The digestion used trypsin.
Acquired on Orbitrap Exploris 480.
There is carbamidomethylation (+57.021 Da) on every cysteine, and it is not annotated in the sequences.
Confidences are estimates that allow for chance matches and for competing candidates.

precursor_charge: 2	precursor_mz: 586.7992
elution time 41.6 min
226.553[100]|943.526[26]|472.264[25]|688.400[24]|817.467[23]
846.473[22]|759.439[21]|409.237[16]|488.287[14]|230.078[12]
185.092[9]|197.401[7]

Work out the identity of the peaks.
* 488.287 = y4
* 688.400 = y6 +SL
* 759.439 = y7 +A
* 846.473 = y8 +S
* 943.526 = y9 +P
* 472.264 = y9^2
* 230.078 = b2 +DN
* 185.092 = PS internal

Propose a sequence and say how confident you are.
DNPSASLAIER (very high)